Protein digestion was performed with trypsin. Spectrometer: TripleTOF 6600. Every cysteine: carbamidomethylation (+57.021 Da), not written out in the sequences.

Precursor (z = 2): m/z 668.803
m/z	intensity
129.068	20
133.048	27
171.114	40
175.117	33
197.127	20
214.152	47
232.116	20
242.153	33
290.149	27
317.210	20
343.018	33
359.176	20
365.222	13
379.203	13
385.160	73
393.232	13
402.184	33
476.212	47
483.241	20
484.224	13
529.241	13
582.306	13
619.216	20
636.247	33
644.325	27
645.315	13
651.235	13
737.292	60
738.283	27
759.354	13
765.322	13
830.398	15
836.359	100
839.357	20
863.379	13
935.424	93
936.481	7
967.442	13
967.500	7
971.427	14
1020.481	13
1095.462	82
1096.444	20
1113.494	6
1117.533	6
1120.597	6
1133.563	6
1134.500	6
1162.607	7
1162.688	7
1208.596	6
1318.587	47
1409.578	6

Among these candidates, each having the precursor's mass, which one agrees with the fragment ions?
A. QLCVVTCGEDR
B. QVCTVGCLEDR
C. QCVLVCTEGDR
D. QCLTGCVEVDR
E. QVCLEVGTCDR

Final answer: A, QLCVVTCGEDR. In terms of matched b and y ions, the counts are 10 for A, 3 for B, 5 for C, 4 for D and 3 for E.

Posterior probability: 0.99
What each peak is: 175.117 (y1), 214.152 (a2), 242.153 (b2), 290.149 (y2), 359.176 (internal-CVV), 385.160 (b3-NH3), 402.184 (b3), 476.212 (y4), 483.241 (b4-H2O), 484.224 (b4-NH3), 582.306 (b5-H2O), 619.216 (y5-NH3), 636.247 (y5), 737.292 (y6), 836.359 (y7), 935.424 (y8), 1095.462 (y9)